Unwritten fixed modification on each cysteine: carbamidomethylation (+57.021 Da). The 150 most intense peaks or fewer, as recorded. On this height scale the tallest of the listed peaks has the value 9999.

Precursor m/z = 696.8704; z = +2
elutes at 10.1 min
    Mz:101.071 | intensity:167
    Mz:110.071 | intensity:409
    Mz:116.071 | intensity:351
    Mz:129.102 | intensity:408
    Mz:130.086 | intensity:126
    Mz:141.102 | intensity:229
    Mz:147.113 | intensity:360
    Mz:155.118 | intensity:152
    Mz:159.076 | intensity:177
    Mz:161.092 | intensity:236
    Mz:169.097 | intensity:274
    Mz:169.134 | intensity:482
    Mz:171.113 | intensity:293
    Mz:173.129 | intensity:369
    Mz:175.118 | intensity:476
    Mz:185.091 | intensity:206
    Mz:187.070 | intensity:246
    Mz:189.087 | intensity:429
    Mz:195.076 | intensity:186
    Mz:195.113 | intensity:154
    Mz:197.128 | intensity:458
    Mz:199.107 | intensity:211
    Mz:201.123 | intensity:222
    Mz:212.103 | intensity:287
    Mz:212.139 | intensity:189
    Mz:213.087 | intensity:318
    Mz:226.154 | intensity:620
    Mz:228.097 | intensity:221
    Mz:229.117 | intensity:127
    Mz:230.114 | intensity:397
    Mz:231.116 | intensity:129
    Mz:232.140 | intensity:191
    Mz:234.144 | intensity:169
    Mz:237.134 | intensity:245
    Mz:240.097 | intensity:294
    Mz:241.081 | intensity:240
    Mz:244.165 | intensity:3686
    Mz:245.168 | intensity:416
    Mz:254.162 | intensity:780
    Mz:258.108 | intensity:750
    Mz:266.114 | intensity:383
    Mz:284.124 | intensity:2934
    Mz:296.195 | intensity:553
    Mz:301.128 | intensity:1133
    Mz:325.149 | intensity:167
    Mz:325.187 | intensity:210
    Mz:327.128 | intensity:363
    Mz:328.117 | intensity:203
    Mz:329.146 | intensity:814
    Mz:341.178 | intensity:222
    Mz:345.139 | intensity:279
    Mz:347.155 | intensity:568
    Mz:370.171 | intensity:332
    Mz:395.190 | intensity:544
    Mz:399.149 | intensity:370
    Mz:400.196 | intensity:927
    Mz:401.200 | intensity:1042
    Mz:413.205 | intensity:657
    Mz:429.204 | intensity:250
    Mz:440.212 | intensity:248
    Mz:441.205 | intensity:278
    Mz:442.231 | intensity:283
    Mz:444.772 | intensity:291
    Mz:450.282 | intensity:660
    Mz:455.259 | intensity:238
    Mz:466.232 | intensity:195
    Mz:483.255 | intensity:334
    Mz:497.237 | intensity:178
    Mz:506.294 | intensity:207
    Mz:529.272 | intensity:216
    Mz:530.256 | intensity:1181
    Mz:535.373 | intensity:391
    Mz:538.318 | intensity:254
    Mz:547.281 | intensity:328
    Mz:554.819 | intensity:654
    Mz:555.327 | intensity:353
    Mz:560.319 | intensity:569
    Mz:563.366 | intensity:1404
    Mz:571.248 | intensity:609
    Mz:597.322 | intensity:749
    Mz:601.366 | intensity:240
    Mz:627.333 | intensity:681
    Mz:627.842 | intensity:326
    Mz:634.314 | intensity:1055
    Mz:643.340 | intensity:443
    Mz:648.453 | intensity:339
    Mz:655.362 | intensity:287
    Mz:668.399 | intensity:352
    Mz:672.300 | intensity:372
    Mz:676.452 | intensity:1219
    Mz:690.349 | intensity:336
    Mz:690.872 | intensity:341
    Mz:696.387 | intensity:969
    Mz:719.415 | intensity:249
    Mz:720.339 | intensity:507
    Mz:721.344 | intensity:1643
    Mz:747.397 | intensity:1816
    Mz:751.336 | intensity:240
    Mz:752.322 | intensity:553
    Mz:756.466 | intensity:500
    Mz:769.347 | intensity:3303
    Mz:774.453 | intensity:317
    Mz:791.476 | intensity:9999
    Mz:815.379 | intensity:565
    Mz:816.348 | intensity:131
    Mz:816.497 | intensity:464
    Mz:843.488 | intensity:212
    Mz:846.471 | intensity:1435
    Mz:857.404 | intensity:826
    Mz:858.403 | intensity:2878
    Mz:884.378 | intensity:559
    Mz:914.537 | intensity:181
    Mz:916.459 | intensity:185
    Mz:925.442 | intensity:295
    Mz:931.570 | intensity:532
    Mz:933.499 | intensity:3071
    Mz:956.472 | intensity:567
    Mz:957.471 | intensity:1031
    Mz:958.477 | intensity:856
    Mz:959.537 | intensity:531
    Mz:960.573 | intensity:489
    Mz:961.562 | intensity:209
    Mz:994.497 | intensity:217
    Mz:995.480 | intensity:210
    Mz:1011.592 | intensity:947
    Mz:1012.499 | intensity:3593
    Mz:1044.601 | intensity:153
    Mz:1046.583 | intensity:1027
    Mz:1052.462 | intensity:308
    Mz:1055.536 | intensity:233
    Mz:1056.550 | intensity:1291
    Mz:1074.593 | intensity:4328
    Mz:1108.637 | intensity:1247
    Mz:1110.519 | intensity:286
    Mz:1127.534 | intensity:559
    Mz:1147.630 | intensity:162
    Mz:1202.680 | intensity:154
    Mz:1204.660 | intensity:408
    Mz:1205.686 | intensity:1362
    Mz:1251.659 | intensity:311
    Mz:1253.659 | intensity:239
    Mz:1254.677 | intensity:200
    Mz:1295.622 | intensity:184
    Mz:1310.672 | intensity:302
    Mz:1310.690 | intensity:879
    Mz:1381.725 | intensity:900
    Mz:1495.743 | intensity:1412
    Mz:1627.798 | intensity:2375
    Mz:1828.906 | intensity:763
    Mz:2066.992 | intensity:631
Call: STGTISVISSGLDR - fairly confident, 90%
Modifications: none
Error: +0.4 ppm
Intensity explained: 14%
Cleavages seen: 9 of 13
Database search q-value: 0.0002
Neutral mass: 1391.726 Da
Fragment ions:
m/z 161.092: a2
m/z 175.118: y1
m/z 189.087: b2
m/z 228.097: b3-18
m/z 329.146: b4-18
m/z 347.155: b4
m/z 442.231: b5-18
m/z 529.272: b6-18
m/z 530.256: y5-17
m/z 547.281: b6
m/z 634.314: y6
m/z 747.397: y7
m/z 846.471: b9
m/z 916.459: y9-17
m/z 933.499: b10
m/z 1046.583: y10
m/z 1147.630: y11
m/z 1204.660: y12

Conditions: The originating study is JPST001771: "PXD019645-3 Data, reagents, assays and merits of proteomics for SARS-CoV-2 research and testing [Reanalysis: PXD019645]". Recorded for this sample: material: cells. Proteolysis: trypsin. Tandem mass spectra were obtained on Orbitrap Fusion Lumos.